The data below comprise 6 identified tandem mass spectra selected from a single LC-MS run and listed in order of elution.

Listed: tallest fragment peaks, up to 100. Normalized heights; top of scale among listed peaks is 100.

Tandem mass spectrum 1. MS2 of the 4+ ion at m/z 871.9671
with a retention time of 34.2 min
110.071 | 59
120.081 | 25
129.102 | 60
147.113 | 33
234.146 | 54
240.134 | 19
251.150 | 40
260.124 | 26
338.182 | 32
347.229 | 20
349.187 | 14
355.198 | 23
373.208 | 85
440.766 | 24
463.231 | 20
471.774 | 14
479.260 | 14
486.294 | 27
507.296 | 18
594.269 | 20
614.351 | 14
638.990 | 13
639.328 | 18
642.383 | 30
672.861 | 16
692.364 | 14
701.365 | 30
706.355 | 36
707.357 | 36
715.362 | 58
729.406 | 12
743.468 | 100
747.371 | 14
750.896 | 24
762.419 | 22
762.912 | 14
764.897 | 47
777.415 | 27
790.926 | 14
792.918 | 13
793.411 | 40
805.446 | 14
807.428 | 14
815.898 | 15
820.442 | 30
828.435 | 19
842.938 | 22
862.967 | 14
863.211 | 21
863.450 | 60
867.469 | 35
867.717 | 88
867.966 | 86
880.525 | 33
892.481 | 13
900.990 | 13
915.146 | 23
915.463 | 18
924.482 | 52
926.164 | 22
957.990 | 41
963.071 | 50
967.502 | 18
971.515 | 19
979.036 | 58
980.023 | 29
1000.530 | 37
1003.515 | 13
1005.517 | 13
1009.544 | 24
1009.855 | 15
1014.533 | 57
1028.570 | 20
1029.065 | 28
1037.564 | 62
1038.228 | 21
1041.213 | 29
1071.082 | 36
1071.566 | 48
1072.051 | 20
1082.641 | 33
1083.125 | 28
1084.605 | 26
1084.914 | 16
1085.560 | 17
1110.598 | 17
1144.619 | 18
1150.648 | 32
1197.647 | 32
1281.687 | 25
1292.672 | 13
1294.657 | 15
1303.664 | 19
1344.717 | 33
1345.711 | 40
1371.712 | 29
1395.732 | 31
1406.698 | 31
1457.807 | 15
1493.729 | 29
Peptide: TGTLLSHTGHSLSHVGVTEIIFSTEHPVSILSK - confident
Annotation:
147.113,y1
234.146,y2
347.229,y3
743.468,y7
880.525,y8
440.766,y8²⁺
1197.647,y11
1344.717,y12
672.861,y12²⁺
1457.807,y13
729.406,y13²⁺
900.990,y16²⁺
979.036,y18²⁺
1028.570,y19²⁺
971.515,y27³⁺
1000.530,y28³⁺
1038.228,y29³⁺
260.124,b3
373.208,b4
486.294,b5
1005.517,b10
1292.672,b13
715.362,b14²⁺
764.897,b15²⁺
793.411,b16²⁺
842.938,b17²⁺
957.990,b19²⁺
638.990,b19³⁺
1014.533,b20²⁺
1071.082,b21²⁺
1144.619,b22²⁺
1371.712,b26²⁺
129.102,y1-H2O
892.481,y16-NH3²⁺
355.198,b4-H2O
692.364,b7-H2O
706.355,b14-H2O²⁺
867.469,p-H2O⁴⁺
867.717,p-NH3⁴⁺
463.231,EHPV internal
110.071,imm(H)
120.081,imm(F)
639.328,b19³⁺+i
867.966,p-NH3⁴⁺+i
1029.065,y19²⁺+i
1345.711,y12+i
Looks chimeric with: IHSPNENFPVDLFSK [z=2] - b2 251.150, b3 338.182, y7 805.446, y12 1406.698, y13 1493.729

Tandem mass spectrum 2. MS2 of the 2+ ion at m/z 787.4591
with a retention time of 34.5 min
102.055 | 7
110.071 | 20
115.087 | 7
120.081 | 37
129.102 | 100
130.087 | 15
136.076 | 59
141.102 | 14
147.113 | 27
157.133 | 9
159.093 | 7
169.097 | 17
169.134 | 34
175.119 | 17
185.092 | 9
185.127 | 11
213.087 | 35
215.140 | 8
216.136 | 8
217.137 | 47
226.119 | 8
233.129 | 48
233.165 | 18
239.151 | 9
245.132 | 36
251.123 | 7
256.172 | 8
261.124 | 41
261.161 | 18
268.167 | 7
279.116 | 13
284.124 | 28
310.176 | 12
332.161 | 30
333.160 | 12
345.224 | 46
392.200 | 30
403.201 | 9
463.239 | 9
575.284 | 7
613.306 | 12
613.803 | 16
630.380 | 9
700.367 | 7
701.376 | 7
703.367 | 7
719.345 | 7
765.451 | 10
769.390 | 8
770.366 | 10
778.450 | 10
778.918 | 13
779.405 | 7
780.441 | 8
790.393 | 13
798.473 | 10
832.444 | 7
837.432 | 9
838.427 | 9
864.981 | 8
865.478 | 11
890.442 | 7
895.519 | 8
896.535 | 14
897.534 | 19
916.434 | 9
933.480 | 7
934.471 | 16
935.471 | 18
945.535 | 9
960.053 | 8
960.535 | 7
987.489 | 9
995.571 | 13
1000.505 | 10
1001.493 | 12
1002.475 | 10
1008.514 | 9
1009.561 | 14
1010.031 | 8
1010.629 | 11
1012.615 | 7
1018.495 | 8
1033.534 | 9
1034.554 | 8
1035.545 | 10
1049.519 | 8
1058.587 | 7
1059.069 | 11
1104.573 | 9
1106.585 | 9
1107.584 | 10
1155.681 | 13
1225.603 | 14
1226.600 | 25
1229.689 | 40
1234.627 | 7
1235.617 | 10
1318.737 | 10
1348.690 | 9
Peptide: VRYPLLGTTLDLGR - probable
Annotation:
175.119,y1
345.224,y3
832.444,y8
945.535,y9
1155.681,y11
1318.737,y12
1229.689,b11
239.151,b2-NH3
778.450,p-H2O²⁺
136.076,imm(Y)

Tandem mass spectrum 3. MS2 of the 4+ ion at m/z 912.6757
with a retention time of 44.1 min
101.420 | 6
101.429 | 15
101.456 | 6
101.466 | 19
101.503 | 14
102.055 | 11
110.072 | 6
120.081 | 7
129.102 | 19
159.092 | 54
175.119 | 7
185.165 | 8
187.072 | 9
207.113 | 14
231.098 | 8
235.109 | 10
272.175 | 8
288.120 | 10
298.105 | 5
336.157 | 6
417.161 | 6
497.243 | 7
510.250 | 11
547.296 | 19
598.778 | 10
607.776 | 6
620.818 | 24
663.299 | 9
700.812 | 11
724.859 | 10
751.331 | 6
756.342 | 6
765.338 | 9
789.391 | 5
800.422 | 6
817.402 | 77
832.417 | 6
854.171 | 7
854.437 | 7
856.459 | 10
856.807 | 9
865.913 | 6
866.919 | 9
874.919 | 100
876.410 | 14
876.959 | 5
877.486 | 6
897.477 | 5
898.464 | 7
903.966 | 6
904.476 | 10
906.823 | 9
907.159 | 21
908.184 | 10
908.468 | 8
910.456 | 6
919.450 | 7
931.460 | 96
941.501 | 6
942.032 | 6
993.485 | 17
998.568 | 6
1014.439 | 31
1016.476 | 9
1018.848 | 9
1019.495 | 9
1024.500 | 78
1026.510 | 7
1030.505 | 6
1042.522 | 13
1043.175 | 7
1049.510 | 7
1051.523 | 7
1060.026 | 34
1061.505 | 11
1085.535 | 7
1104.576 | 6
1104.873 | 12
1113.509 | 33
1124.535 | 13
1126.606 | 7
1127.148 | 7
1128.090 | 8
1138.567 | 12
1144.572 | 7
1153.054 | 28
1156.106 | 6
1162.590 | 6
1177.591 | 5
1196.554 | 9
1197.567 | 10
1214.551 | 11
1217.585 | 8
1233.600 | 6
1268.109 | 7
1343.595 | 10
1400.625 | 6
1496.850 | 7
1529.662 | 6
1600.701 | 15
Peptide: VLCGHPDYEVTEGEAWLDGQNLLDMSIDERSR - probable
Annotation:
175.119,y1
547.296,y4
993.485,y8
497.243,y8²⁺
724.859,y12²⁺
817.402,y14²⁺
874.919,y15²⁺
931.460,y16²⁺
1024.500,y17²⁺
1060.026,y18²⁺
1124.535,y19²⁺
1153.054,y20²⁺
1217.585,y21²⁺
1268.109,y22²⁺
510.250,b5
1014.439,b9
1113.509,b10
1214.551,b11
607.776,b11²⁺
1343.595,b12
1400.625,b13
700.812,b13²⁺
1529.662,b14
765.338,b14²⁺
1600.701,b15
865.913,y15-H2O²⁺
1196.554,b11-H2O
598.778,b11-H2O²⁺
663.299,b12-H2O²⁺
185.165,a2
908.184,p-H2O⁴⁺
187.072,EG internal
231.098,TE internal
288.120,TEG internal
417.161,TEGE internal
102.055,imm(E)
110.072,imm(H)
159.092,imm(W)
1197.567,b11-H2O+i

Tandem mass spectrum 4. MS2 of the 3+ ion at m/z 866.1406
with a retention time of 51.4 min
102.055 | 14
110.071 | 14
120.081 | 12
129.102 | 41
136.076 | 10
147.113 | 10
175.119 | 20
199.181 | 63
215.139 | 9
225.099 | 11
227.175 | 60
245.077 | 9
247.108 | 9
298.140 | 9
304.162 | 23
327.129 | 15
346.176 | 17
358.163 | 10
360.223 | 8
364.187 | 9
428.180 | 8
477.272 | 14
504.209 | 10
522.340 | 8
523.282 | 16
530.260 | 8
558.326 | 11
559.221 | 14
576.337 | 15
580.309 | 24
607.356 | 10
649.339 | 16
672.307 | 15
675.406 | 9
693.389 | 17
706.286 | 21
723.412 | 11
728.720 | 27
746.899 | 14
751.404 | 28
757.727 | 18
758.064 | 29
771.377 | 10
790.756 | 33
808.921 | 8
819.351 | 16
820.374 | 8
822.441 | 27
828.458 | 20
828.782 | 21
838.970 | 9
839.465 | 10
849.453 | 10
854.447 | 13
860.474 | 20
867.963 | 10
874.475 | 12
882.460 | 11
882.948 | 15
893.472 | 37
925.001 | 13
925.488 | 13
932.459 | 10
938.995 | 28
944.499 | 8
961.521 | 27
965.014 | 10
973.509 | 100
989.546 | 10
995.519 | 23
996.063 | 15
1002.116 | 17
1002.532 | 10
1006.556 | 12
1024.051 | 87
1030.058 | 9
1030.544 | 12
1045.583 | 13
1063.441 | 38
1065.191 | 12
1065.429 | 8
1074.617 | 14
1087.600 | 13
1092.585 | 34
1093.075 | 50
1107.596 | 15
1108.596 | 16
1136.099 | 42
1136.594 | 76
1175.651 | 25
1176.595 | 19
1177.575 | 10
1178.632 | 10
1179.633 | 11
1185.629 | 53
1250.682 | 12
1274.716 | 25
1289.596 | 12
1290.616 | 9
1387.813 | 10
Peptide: IIVSHGILFDFLREELALPEER - confident
Annotation:
175.119,y1
304.162,y2
530.260,y4
751.404,y12²⁺
808.921,y13²⁺
882.460,y14²⁺
938.995,y15²⁺
1024.051,y17²⁺
1092.585,y18²⁺
1136.099,y19²⁺
757.727,y19³⁺
1185.629,y20²⁺
790.756,y20³⁺
227.175,b2
607.356,b6
199.181,a2
860.474,p-NH3³⁺
102.055,imm(E)
110.071,imm(H)
120.081,imm(F)
758.064,y19³⁺+i
1136.594,y19²⁺+i
Looks chimeric with: YTVLVVGSGLAGASAAATLAELGYNVK [z=3] - y1 147.113, y3 360.223, b3 364.187, b4 477.272, b5 576.337, y5 580.309, b6 675.406, y6 693.389, y7 822.441, y8 893.472, y9 1006.556

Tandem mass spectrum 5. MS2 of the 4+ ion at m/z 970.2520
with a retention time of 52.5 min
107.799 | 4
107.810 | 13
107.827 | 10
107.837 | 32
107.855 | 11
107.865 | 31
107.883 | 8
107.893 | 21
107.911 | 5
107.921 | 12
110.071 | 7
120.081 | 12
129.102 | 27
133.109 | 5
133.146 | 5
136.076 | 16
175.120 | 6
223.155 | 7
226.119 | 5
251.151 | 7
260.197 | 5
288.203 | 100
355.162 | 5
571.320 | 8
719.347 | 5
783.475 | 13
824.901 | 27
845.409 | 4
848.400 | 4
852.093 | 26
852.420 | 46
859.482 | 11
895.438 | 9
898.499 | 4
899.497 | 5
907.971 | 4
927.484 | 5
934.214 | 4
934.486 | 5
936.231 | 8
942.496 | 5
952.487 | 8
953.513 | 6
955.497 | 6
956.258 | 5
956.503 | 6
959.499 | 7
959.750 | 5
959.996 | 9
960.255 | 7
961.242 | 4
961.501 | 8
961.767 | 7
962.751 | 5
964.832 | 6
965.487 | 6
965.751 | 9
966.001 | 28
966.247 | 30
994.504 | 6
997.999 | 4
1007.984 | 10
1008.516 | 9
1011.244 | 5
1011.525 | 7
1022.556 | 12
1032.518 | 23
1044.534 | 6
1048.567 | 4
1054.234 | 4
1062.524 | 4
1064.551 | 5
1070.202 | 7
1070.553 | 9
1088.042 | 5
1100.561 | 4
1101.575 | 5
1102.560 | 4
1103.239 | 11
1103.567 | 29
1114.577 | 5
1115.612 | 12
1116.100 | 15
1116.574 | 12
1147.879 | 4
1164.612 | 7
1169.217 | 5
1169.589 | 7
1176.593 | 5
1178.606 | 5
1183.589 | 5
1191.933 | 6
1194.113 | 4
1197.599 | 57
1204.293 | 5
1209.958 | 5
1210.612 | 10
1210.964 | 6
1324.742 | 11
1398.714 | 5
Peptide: HIGPQGEERREMLDSLGYRTLDELIADIVPADIR - probable
Annotation:
175.120,y1
288.203,y2
571.320,y5
783.475,y7
898.499,y8
1324.742,y12
1115.612,y20²⁺
1209.958,y32³⁺
251.151,b2
719.347,b7
848.400,b8
824.901,b14²⁺
852.093,b22³⁺
1398.714,b24²⁺
1032.518,b27³⁺
1070.202,b28³⁺
1103.239,b29³⁺
1197.599,b32³⁺
1164.612,y21-NH3²⁺
223.155,a2
965.751,p-H2O⁴⁺
966.001,p-NH3⁴⁺
110.071,imm(H)
136.076,imm(Y)
852.420,b22³⁺+i
966.247,p-NH3⁴⁺+i
1103.567,b29³⁺+i

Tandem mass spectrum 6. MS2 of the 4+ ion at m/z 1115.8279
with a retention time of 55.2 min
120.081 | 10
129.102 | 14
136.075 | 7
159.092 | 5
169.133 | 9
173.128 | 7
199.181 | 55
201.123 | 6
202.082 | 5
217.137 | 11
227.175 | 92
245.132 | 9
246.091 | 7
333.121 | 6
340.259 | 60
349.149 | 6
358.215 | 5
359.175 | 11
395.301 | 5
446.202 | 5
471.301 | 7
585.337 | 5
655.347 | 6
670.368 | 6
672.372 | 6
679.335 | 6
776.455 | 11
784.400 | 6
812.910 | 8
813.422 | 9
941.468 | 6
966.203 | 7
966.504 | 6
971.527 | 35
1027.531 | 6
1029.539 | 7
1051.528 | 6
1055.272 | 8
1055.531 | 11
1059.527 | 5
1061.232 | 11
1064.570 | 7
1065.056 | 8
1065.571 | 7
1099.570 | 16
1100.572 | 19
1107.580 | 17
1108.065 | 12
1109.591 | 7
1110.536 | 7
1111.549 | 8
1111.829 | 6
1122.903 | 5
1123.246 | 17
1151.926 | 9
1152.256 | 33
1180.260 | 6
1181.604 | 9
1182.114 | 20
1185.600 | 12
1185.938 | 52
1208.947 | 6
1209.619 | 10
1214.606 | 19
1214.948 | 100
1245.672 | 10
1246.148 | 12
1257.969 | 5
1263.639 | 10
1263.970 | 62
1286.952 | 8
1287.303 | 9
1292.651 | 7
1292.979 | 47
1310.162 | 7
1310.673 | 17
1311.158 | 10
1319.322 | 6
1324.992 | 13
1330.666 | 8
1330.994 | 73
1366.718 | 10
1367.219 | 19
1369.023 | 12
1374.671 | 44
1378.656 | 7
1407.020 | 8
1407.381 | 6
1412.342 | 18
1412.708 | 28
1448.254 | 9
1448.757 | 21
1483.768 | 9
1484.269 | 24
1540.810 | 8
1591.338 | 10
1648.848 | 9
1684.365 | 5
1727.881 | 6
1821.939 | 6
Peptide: LLLMNSFSTSADTLAYLEKYAADGFADRAEVELLQNRVPK - probable
Annotation:
776.455,y13²⁺
971.527,y17²⁺
1064.570,y19²⁺
1181.604,y21²⁺
1245.672,y22²⁺
1310.162,y23²⁺
1366.718,y24²⁺
1448.254,y25²⁺
1483.768,y26²⁺
1122.903,y30³⁺
1151.926,y31³⁺
1185.600,y32³⁺
1214.606,y33³⁺
1263.639,y34³⁺
1292.651,y35³⁺
1330.666,y36³⁺
227.175,b2
340.259,b3
471.301,b4
585.337,b5
672.372,b6
129.102,y1-H2O
655.347,b6-NH3
199.181,a2
1111.549,p-NH3⁴⁺
333.121,MNS internal
349.149,NSF internal
358.215,LLM internal
359.175,LMN internal
120.081,imm(F)
136.075,imm(Y)
1123.246,y30³⁺+i
1152.256,y31³⁺+i
1182.114,y21²⁺+i
1310.673,y23²⁺+i
1367.219,y24²⁺+i
1448.757,y25²⁺+i
1484.269,y26²⁺+i

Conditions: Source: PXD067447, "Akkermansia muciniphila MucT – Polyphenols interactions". Derived from Akkermansia muciniphila ATCC BAA-835. Sample conditions: strain: MucT (ATCC BAA-835); material: cells; medium: basal medium; treatment: vehicle control; time: 12 h. Digestion enzyme: trypsin. The mass spectrometer used was Orbitrap Exploris 480, with HCD as the fragmentation method.